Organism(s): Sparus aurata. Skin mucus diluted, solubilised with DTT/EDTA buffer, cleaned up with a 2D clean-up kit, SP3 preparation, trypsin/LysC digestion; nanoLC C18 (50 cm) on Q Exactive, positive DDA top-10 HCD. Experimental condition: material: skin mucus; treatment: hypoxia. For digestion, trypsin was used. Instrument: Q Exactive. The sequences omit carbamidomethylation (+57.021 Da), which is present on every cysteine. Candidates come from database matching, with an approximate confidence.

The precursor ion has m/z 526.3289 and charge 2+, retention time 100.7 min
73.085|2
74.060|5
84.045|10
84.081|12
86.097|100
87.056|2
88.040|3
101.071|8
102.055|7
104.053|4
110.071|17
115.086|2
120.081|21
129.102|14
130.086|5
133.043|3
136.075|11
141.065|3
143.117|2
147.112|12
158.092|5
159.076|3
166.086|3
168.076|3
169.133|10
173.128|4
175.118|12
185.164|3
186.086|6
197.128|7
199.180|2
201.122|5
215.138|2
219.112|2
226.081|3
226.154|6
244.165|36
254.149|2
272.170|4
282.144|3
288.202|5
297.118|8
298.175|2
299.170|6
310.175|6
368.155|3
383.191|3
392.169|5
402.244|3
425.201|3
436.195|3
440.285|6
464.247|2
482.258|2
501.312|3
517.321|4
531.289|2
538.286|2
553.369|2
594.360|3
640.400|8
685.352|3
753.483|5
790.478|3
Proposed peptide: QGLLSLPVPK
Reliability: 0.99
Share of listed intensity explained: 63%
Bonds covered: 7 of 9
Neutral mass: 1050.643 Da
Residues whose order the peaks leave open: Q1-G2, P7-V8
Explained peaks:
73.085|2 <?>
74.060|5 <?>
84.045|10 <immonium Q-NH3>
84.081|12 <immonium K-NH3>
86.097|100 <immonium L/I>
87.056|2 <?>
88.040|3 <?>
101.071|8 <a1>
102.055|7 <?>
104.053|4 <?>
110.071|17 <?>
115.086|2 <?>
120.081|21 <?>
129.102|14 <y1-H2O>
130.086|5 <y1-NH3>
133.043|3 <?>
136.075|11 <?>
141.065|3 <?>
143.117|2 <?>
147.112|12 <y1>
158.092|5 <a2>
159.076|3 <?>
166.086|3 <?>
168.076|3 <b2-H2O>
169.133|10 <internal PV-CO>
173.128|4 <internal LS-CO>
175.118|12 <?>
185.164|3 <?>
186.086|6 <b2>
197.128|7 <internal PV>
199.180|2 <?>
201.122|5 <internal LS>
215.138|2 <?>
219.112|2 <?>
226.081|3 <?>
226.154|6 <y2-H2O>
244.165|36 <y2>
254.149|2 <?>
272.170|4 <?>
282.144|3 <b3-NH3>
288.202|5 <?>
297.118|8 <?>
298.175|2 <internal SLP>
299.170|6 <b3>
310.175|6 <?>
368.155|3 <?>
383.191|3 <?>
392.169|5 <?>
402.244|3 <?>
425.201|3 <?>
436.195|3 <?>
440.285|6 <y4>
464.247|2 <?>
482.258|2 <b5-NH3>
501.312|3 <?>
517.321|4 <parent-H2O++>
531.289|2 <?>
538.286|2 <?>
553.369|2 <y5>
594.360|3 <b6-H2O>
640.400|8 <y6>
685.352|3 <?>
753.483|5 <y7>
790.478|3 <b8-H2O>